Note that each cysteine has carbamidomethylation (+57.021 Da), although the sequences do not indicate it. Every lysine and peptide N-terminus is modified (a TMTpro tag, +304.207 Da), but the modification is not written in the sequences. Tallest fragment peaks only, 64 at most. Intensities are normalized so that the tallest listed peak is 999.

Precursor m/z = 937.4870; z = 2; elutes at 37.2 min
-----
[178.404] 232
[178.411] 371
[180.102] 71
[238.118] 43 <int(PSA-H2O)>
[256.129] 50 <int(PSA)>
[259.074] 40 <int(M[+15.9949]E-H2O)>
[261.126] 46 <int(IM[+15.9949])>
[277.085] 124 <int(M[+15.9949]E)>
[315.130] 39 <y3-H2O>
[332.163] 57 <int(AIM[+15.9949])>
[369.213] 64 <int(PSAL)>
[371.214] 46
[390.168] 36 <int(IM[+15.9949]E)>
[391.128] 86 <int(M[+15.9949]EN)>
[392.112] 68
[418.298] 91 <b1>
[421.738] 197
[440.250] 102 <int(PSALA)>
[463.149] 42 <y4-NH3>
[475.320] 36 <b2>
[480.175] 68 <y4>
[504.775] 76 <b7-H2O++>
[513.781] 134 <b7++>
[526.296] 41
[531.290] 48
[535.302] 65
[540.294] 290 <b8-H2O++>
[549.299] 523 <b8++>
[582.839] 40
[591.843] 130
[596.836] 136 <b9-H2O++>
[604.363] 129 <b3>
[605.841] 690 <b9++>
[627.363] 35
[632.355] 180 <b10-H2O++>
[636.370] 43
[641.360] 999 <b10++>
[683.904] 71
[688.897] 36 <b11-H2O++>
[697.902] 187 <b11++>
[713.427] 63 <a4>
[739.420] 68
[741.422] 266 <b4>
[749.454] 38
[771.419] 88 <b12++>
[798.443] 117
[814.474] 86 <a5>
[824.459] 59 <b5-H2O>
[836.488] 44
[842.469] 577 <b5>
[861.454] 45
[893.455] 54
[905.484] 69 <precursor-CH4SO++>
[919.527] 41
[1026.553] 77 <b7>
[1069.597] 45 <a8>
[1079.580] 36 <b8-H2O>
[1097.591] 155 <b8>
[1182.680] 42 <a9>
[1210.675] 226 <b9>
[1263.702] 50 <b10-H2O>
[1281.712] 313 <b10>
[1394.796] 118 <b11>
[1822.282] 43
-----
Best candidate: IGEHTPSALAIM[+15.9949]ENA
P(correct): 0.99
Molecular formula: C74[13C]7H133N19[15N]2O27S | Monoisotopic mass: 1872.9576 Da | Explained intensity: 78% | Bond coverage: 11 of 14 | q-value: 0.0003 | Protein: Fructose-bisphosphate aldolase A (ALDOA, P04075) | Position in protein: 154-168 | Organism: Homo sapiens | Measured neutral mass: 1872.959 Da | Termini: one end was not made by the enzyme | Stretches of unproven order: P6-S7, E13-A15

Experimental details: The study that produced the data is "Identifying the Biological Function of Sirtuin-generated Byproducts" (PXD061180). Species: Homo sapiens. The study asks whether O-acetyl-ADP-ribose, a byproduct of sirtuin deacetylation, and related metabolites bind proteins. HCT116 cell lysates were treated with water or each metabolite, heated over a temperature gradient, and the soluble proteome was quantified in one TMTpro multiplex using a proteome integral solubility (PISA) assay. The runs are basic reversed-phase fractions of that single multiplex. Recorded for this sample: strain: HCT116; material: cell lysate; extract: soluble fraction after 48-58 °C heat gradient; multiplexed treatments: water control, O-acetyl-ADP-ribose, ADP-ribose, nicotinamide, NAD, AMP (1 mM each). The enzyme used for digestion was trypsin. Instrument and fragmentation method: Orbitrap Fusion Lumos, HCD.